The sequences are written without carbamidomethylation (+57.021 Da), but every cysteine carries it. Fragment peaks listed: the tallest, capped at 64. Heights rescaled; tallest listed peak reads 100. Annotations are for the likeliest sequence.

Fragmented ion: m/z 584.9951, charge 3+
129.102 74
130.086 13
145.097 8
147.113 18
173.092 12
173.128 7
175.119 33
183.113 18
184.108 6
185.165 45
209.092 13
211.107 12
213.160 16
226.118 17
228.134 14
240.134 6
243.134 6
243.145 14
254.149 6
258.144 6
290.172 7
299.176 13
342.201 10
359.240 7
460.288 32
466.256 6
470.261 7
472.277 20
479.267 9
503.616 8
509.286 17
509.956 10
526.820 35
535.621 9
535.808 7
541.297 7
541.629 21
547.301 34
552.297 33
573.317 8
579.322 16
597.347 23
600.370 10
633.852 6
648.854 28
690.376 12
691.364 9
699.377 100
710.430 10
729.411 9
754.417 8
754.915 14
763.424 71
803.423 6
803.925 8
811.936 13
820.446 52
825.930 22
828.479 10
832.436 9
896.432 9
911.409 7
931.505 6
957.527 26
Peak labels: y1 175.119 | y3 359.240 | y4 460.288 | y5 597.347 | y5 2+ 299.176 | y6 710.430 | y9 2+ 526.820 | y11 2+ 648.854 | y12 2+ 699.377 | y13 2+ 763.424 | y13 3+ 509.286 | y14 2+ 820.446 | y14 3+ 547.301 | b2 228.134 | y5-H2O 2+ 290.172 | y12-H2O 2+ 690.376 | y13-H2O 2+ 754.417 | y13-NH3 2+ 754.915 | y14-NH3 2+ 811.936 | b2-NH3 211.107 | parent-NH3 3+ 579.322 | TA-CO internal 145.097 | TA internal 173.092 | VL-CO internal 185.165 | VL internal 213.160 | NK internal 243.145
Top hit: INKTEDRSVLHTALR (almost certain)
Modifications: none | Calculated monoisotopic mass: 1751.9642 Da | Backbone bonds with an ion: 10 of 14 | Taxon: Aliivibrio salmonicida | Precursor neutral mass: 1751.963 Da | Order not shown by the fragments: E5-D6, R7-V9, A13-L14

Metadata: The biological source of the sample is Aliivibrio salmonicida LFI1238. Experimental condition: strain: LFI1238; medium: minimal medium with 1% beta-chitin as sole carbon source; time: mid-exponential phase. The proteins were cleaved with trypsin. How were the spectra acquired? On Q Exactive, using HCD.